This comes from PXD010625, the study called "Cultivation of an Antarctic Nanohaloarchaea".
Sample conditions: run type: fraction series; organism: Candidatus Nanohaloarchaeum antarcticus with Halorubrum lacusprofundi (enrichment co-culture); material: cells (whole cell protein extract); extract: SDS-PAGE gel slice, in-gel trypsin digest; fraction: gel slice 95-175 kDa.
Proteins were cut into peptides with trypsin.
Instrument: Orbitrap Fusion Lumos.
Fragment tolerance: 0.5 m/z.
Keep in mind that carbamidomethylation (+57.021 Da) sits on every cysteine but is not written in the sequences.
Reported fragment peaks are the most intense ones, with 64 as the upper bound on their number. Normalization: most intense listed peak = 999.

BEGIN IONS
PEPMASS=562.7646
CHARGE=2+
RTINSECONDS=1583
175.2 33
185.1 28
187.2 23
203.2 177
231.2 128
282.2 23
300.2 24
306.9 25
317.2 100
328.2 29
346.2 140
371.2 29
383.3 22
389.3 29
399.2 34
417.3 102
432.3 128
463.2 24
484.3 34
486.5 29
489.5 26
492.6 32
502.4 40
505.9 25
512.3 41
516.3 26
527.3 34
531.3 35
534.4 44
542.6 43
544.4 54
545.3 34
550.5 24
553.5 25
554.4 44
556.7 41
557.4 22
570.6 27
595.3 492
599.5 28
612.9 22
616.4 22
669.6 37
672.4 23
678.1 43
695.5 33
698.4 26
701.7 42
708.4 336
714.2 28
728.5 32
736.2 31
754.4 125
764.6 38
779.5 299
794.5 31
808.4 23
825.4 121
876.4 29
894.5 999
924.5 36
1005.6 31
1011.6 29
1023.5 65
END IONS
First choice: TEDALYDAAR
Estimated probability: 0.99
Modifications: none
Mass error: +0.1 ppm
Explained intensity: 67%
Backbone bonds with an ion: 8 of 9
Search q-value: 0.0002
Observed mass: 1123.515 Da
Stretches of unproven order: none
Fragment matches: 175.2 = y(1), 203.2 = a(2), 231.2 = b(2), 300.2 = y(3)-17, 317.2 = y(3), 328.2 = b(3)-18, 346.2 = b(3), 389.3 = a(4), 399.2 = b(4)-18, 417.3 = b(4), 432.3 = y(4), 595.3 = y(5), 708.4 = y(6), 779.5 = y(7), 808.4 = b(7), 876.4 = y(8)-18, 894.5 = y(8), 1005.6 = y(9)-18, 1023.5 = y(9)